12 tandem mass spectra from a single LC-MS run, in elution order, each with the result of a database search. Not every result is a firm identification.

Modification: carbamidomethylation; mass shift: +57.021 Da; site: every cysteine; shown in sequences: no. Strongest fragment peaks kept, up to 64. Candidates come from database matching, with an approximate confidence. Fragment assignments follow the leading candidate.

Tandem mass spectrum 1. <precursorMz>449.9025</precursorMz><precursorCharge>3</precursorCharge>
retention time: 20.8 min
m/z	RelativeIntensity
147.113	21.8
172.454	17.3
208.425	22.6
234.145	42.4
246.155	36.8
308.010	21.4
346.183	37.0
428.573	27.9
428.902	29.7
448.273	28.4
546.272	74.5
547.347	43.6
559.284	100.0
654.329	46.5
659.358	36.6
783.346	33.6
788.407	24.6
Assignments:
147.113  y1 +K
234.145  y2 +S
448.273  y4 +TL
547.347  y5 +V
783.346  b7-H2O
428.573  parent-CH4SO+++
Best candidate: VREPDGM(+15.99)VTLSK
How sure: good

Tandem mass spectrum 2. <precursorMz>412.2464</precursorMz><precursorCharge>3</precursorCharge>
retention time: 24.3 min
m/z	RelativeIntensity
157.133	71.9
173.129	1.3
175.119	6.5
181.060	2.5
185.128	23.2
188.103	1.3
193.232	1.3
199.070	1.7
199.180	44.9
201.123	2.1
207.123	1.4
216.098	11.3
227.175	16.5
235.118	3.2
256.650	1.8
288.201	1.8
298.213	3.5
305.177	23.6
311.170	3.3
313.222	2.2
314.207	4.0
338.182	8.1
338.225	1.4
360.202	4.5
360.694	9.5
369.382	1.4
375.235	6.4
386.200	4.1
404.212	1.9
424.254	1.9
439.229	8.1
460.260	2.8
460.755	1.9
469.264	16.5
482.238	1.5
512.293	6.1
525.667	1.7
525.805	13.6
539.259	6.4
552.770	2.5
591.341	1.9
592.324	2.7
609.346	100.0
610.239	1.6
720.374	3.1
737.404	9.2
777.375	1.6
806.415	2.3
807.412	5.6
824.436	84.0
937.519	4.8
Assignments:
175.119  y1 +R
288.201  y2 +L
375.235  y3 +S
512.293  y4 +H
256.650  y4++
609.346  y5 +P
305.177  y5++
737.404  y6 +Q
824.436  y7 +S
937.519  y8 +I
469.264  y8++
525.805  y9++ +L
185.128  b2 +AI
298.213  b3 +L
591.341  y5-H2O
592.324  y5-NH3
720.374  y6-NH3
360.202  y6-H2O++
360.694  y6-NH3++
807.412  y7-NH3
404.212  y7-NH3++
460.260  y8-H2O++
460.755  y8-NH3++
157.133  a2
173.129  IS-CO internal
188.103  SQ-CO internal
199.180  IL-CO internal
201.123  IS internal
207.123  PH-CO internal
216.098  SQ internal
227.175  IL internal
235.118  PH internal
314.207  LIS internal
338.182  HSL internal
Best candidate: AILISQPHSLR
How sure: firm

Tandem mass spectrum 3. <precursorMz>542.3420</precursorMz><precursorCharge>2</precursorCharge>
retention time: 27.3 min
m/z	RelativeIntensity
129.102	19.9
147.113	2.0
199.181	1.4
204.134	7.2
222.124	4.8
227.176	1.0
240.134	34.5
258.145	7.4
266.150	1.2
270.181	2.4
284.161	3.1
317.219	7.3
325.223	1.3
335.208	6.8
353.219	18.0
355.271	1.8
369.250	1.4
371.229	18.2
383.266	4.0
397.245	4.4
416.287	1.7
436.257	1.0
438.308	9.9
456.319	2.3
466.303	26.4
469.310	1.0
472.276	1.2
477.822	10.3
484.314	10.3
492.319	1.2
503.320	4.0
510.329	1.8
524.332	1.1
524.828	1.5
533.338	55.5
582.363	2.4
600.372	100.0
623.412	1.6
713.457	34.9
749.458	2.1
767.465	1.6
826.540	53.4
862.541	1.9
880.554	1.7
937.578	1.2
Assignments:
147.113  y1 +K
204.134  y2 +G
317.219  y3 +L
416.287  y4 +V
503.320  y5 +S
600.372  y6 +P
713.457  y7 +L
826.540  y8 +L
477.822  y9++ +K
258.145  b2 +EK
371.229  b3 +L
484.314  b4 +L
767.465  b7 +PSV
880.554  b8 +L
937.578  b9 +G
129.102  y1-H2O
582.363  y6-H2O
469.310  y9-NH3++
240.134  b2-H2O
353.219  b3-H2O
466.303  b4-H2O
749.458  b7-H2O
862.541  b8-H2O
456.319  a4
533.338  parent-H2O++
199.181  LL-CO internal
227.176  LL internal
266.150  PSV-H2O internal
270.181  VLG internal
284.161  PSV internal
355.271  KLL internal
397.245  LPSV internal
Best candidate: EKLLPSVLGK
How sure: firm

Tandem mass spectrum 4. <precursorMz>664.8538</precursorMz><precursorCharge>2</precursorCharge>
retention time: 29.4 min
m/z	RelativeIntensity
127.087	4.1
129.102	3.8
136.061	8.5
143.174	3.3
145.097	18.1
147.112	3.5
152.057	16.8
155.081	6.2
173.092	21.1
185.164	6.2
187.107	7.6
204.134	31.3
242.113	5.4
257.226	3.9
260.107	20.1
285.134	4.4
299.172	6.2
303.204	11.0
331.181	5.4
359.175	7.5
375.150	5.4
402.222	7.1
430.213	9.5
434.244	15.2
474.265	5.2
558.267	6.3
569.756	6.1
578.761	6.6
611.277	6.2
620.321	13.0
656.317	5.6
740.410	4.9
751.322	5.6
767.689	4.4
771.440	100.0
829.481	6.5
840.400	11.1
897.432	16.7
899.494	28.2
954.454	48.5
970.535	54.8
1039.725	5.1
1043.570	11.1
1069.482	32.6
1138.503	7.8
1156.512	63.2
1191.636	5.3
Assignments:
474.265  y4
771.440  y7 +PSI
899.494  y8 +Q
970.535  y9 +A
260.107  b3 +GAM
359.175  b4 +V
430.213  b5 +A
558.267  b6 +Q
331.181  a4
299.172  VAQ internal
Best candidate: GAMVAQPSIGELR
How sure: good

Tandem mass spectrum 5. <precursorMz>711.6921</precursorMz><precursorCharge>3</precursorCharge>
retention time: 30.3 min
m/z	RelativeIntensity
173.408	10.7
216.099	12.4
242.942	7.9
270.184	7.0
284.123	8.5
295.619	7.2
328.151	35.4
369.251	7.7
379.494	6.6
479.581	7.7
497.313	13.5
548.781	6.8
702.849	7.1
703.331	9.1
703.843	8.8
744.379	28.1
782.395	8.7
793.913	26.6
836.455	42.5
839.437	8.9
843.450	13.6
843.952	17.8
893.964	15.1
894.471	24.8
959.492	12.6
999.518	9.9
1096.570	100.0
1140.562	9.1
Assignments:
744.379  y13++
793.913  y14++ +V
843.450  y15++ +V
893.964  y16++ +T
959.492  y17++ +M
216.099  b2 +TN
843.952  y15++ isotope
894.471  y16++ isotope
Best candidate: TNMTVVGETDRGELVELNR
How sure: good

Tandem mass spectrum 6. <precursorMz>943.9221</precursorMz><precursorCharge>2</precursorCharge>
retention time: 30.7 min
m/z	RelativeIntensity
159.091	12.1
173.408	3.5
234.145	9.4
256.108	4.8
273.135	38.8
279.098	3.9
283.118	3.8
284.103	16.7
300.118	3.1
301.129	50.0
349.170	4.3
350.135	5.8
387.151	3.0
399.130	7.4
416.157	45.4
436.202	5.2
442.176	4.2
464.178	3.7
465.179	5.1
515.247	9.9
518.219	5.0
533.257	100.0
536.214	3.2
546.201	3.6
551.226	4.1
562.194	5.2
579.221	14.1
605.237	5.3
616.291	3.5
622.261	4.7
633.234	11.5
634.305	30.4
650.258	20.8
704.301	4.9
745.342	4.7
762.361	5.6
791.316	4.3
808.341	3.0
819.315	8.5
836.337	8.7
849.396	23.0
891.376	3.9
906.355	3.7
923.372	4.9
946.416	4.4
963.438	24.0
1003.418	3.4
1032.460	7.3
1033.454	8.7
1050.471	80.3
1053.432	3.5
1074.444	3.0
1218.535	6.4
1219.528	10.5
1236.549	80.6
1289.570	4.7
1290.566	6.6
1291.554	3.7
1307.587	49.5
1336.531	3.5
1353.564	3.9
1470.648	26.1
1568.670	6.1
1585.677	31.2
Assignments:
1050.471  y10-NH3
Best candidate: CFEAGALATGASCTISDR
How sure: tentative
Next best: CFEAAGLATGASCTISDR (speculative)
These differ by one swap of neighbours.
Probably co-isolated: NWDYAWSNSQTPSDSK [z=2] - y2 234.145, b2 301.129, y3 349.170, b3 416.157, y4 436.202, y5 533.257, b4 579.221, y6 634.305, b5 650.258, y7 762.361, b6 836.337, y8 849.396, b7 923.372, y9 963.438, y11 1236.549, y12 1307.587, y13 1470.648, y14 1585.677

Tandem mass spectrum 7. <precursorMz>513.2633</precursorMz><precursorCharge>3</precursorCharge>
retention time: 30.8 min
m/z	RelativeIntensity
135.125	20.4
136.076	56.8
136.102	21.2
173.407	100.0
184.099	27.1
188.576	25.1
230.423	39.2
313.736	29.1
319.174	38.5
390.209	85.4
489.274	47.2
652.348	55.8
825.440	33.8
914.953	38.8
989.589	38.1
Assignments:
319.174  y3 +GSR
390.209  y4 +A
489.274  y5 +V
652.348  y6 +Y
136.076  immonium Y
Best candidate: GHFVSVSTAYVAGSR
How sure: good

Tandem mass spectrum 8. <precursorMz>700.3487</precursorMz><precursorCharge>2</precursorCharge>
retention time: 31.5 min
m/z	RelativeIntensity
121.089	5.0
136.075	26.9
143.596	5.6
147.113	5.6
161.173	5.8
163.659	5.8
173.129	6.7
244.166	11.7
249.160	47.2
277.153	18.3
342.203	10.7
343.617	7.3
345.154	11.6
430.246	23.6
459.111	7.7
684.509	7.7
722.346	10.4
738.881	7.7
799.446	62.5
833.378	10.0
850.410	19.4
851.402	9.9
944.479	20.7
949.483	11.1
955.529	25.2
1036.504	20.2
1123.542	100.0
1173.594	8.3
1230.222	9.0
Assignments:
147.113  y1 +K
430.246  y3 +PW
722.346  y5 +YE
850.410  y6 +Q
949.483  y7 +V
1036.504  y8 +S
1123.542  y9 +S
277.153  b2 +YL
833.378  y6-NH3
249.160  a2
136.075  immonium Y
Best candidate: YLSSVQYEPWK
How sure: firm

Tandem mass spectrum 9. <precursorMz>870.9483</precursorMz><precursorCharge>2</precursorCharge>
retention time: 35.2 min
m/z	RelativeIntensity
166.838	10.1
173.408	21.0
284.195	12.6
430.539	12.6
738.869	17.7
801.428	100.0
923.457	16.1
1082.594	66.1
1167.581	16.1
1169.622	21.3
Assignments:
801.428  y7
1082.594  y10 +PLA
1169.622  y11 +S
923.457  b9-NH3
Best candidate: LNTNESPLAPPDGFLR
How sure: tentative

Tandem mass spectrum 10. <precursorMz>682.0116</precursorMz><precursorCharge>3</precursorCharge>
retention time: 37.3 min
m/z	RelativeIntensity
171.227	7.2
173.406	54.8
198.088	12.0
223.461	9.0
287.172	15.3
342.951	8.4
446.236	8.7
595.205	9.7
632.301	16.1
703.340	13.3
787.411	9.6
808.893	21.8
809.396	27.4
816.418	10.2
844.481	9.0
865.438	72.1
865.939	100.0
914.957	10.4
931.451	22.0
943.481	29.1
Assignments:
446.236  y4
632.301  y6 +AD
703.340  y7 +A
816.418  y8 +I
931.451  y9 +D
808.893  y15++
865.438  y16++ +L
943.481  y18++ +GV
198.088  b3-H2O
809.396  y15++ isotope
865.939  y16++ isotope
Best candidate: ASGVLDDEVVKDIAADAEAR
How sure: good

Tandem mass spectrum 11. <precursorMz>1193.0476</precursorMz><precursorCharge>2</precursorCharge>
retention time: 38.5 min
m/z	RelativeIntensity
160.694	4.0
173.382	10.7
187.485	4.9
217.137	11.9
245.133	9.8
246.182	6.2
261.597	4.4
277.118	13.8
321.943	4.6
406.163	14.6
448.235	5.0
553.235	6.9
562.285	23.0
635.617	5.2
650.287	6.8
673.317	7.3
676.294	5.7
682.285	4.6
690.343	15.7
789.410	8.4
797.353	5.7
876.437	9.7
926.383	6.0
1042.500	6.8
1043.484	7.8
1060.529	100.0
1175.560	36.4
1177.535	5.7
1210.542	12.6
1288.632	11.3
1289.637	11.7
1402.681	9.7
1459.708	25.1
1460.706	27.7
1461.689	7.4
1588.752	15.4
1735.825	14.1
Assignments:
246.182  y2 +VK
562.285  y6
690.343  y7 +Q
789.410  y8 +V
876.437  y9 +S
1060.529  y11 +PS
1175.560  y12 +D
1288.632  y13 +L
1402.681  y14 +N
1459.708  y15 +G
1588.752  y16 +E
1735.825  y17 +F
245.133  b2 +MI
650.287  b5 +FEE
797.353  b6 +F
1210.542  b10
673.317  y7-NH3
217.137  a2
277.118  FE internal
406.163  FEE internal
1289.637  y13 isotope
1460.706  y15 isotope
Best candidate: MIFEEFEGNLDPSSVQGSGDVK
How sure: firm

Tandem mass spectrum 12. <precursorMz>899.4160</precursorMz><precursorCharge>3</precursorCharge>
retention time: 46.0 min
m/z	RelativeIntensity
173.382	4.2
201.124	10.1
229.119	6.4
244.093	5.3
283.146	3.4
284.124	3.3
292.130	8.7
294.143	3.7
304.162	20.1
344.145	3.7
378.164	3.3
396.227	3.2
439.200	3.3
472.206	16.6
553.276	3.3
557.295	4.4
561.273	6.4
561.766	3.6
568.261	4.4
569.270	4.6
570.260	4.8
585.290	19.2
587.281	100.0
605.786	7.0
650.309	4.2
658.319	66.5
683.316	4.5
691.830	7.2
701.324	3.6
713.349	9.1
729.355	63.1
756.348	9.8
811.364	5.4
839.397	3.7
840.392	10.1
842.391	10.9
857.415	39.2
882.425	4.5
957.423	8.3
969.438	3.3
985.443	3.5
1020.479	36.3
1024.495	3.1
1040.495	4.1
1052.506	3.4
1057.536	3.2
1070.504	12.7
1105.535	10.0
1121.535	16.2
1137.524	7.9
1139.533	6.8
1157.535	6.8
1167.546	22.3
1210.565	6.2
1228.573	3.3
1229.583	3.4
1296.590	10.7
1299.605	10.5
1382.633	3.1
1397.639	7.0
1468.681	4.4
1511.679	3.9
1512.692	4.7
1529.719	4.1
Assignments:
304.162  y2 +ER
587.281  y5 +PAD
294.143  y5++
658.319  y6 +A
729.355  y7 +A
857.415  y8 +Q
1020.479  y9 +Y
1167.546  y10 +F
1296.590  y11 +E
1397.639  y12 +T
1468.681  y13 +A
229.119  b2 +DI
344.145  b3 +D
472.206  b4 +Q
585.290  b5 +L
713.349  b6 +Q
842.391  b7 +E
957.423  b8 +D
1070.504  b9 +L
1157.535  b10 +S
1228.573  b11 +A
1299.605  b12 +A
569.270  y5-H2O
570.260  y5-NH3
839.397  y8-H2O
840.392  y8-NH3
568.261  b5-NH3
1139.533  b10-H2O
1210.565  b11-H2O
1511.679  b14-H2O
201.124  a2
557.295  a5
244.093  DQ internal
284.124  PAD internal
292.130  YQ internal
439.200  FYQ internal
1229.583  b11 isotope
1512.692  b14-H2O isotope
Best candidate: DIDQLQEDLSAATEFYQAAPADER
How sure: firm

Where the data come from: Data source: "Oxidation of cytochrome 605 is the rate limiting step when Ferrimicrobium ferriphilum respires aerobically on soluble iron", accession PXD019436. Organism(s): Ferrimicrobium acidiphilum DSM 19497. Conditions of this sample: strain: DSM 19497; material: cells. The sample was digested using trypsin. Instrument: Orbitrap Fusion (fragmentation by HCD).